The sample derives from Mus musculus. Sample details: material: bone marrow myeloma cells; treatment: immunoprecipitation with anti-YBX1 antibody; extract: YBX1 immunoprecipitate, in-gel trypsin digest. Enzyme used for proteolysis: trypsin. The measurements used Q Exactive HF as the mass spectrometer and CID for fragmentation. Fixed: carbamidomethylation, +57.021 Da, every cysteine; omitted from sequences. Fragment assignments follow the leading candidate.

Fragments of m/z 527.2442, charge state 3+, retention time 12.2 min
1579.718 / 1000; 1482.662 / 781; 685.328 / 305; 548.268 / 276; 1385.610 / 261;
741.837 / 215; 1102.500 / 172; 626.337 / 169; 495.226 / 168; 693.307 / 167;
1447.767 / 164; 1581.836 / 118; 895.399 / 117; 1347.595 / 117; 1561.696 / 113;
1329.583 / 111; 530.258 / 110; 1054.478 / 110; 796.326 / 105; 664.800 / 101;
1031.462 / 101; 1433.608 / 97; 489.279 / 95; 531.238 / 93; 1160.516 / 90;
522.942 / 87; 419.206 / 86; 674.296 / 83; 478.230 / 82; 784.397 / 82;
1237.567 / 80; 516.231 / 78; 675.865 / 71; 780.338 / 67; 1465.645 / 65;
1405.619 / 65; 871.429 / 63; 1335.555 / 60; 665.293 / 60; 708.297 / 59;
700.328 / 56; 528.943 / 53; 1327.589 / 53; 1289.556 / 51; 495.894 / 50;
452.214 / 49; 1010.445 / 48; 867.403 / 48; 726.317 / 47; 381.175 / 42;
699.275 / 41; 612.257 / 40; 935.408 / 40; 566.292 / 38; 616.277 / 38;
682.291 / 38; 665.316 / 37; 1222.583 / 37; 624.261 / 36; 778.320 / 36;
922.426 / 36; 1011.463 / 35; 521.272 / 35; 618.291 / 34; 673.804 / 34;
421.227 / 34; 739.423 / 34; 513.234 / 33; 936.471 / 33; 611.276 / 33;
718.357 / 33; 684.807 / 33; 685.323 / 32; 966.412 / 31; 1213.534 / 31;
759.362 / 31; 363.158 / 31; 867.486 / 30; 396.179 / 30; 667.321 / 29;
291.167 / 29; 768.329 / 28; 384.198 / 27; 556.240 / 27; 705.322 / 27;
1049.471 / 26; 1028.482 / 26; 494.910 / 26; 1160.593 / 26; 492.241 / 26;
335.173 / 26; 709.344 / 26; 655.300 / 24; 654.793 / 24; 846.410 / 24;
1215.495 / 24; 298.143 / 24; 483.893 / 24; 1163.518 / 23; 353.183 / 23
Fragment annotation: 291.167 (y3), 298.143 (int. PEA), 381.175 (int. PGPE), 452.214 (int. PGPEA), 478.230 (b5), 516.231 (y9++), 530.258 (y5-H2O), 531.238 (y5-NH3), 548.268 (y5), 616.277 (y11++), 664.800 (y12++), 667.321 (y6-H2O), 673.804 (b13++), 684.807 (y13-NH3++), 685.328 (y6), 693.307 (y13++), 708.297 (b14-H2O++), 741.837 (y14++), 778.320 (b8-H2O), 784.397 (y7), 796.326 (b8), 867.403 (a9), 871.429 (y8), 895.399 (b9), 1031.462 (y9), 1102.500 (y10), 1160.516 (b11), 1213.534 (y11-H2O), 1289.556 (b12), 1385.610 (y13), 1405.619 (a14), 1433.608 (b14), 1465.645 (y14-NH3), 1482.662 (y14), 1579.718 (precursor)
Sequences that fit: {"PPGPEACSVHQEGSK": 0.99}
Chemical formula: C65H102N20O24S; Calculated mass: 1578.7097 Da; Error: +0.7 ppm; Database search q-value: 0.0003; Organism: Mus musculus; Observed mass: 1578.711 Da; Specificity: one end was not made by the enzyme